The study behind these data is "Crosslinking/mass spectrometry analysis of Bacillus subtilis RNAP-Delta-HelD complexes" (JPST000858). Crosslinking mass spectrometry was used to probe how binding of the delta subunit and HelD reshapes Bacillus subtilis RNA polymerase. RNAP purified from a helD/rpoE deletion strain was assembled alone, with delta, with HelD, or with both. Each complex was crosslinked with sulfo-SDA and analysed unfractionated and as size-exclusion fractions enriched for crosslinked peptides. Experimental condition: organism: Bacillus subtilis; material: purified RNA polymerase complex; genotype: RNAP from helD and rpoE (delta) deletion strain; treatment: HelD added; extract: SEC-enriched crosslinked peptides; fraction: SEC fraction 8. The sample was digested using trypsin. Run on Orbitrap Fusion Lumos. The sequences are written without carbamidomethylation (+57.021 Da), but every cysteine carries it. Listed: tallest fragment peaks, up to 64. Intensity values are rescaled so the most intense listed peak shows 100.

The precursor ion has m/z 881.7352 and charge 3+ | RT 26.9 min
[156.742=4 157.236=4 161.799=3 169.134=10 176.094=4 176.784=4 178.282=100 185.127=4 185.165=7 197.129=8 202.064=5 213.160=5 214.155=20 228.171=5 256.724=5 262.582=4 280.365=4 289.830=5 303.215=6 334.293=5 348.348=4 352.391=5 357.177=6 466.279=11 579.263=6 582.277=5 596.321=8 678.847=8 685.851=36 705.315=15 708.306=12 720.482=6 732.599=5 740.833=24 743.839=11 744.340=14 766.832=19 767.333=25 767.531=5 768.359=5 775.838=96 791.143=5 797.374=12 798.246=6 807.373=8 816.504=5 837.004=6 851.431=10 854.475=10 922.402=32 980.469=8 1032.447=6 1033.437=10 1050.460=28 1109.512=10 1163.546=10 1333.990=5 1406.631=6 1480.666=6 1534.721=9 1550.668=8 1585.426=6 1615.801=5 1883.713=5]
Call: VKEHDEIEEQGDALQDVEESSEK (confidence 0.99)
Modifications: none
Molecular formula: C108H171N29O48
Error: +0.2 ppm
Neutral mass: 2642.184 Da
Stretches of unproven order: V1-K2, E3-I7, G11-D12, E19-K23
Fragment matches:
| m/z | ion |
|---|---|
| 922.402 | y8+ |
| 1050.460 | y9+ |
| 740.833 | b13++ |
| 705.315 | b12++ |
| 708.306 | y6+ |
| 797.374 | b14++ |
| 1163.546 | y10+ |
| 851.431 | b7+ |
| 1109.512 | b9+ |
| 1033.437 | y9-NH3+ |
| 807.373 | y7+ |
| 980.469 | b8+ |
| 1480.666 | b13+ |
| 1406.631 | y13+ |
| 579.263 | y5+ |
| 357.177 | internal LQD |
| 1032.447 | y9-H2O+ |
| 228.171 | b2+ |
| 582.277 | y10++ |